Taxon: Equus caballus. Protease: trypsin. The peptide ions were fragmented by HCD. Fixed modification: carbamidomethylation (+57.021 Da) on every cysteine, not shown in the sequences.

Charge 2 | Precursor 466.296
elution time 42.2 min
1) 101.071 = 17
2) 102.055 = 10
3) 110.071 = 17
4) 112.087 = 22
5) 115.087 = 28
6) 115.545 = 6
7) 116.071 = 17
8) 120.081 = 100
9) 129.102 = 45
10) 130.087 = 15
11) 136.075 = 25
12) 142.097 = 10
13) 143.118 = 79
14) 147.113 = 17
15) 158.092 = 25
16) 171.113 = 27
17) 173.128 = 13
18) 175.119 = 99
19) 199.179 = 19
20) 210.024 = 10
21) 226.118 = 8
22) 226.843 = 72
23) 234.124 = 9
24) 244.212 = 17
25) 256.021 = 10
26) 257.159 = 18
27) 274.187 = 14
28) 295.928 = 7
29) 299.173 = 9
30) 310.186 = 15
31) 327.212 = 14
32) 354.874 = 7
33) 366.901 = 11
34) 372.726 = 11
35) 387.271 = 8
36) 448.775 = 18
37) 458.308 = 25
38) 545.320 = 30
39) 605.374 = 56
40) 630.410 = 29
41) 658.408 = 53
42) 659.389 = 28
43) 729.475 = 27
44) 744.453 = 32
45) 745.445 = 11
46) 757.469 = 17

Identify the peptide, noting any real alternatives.
GLRFALVR (confidence 0.99)

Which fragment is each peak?
112.087 -> R-NH3 immonium, 120.081 -> F immonium, 143.118 -> a2, 158.092 -> y1-NH3, 171.113 -> b2, 175.119 -> y1, 257.159 -> y2-NH3, 274.187 -> y2, 310.186 -> b3-NH3, 327.212 -> b3, 372.726 -> y6-NH3 2+, 387.271 -> y3, 458.308 -> y4, 545.320 -> b5, 605.374 -> y5, 630.410 -> a6, 658.408 -> b6, 729.475 -> a7, 744.453 -> y6-NH3, 757.469 -> b7

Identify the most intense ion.
Peak m/z 120.081 -> F immonium: the immonium ion of phenylalanine.

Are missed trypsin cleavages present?
Missed sites: 1, after R3.

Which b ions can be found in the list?
b2, b3, b5, b6 and b7.

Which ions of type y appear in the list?
y1, y2, y3, y4 and y5.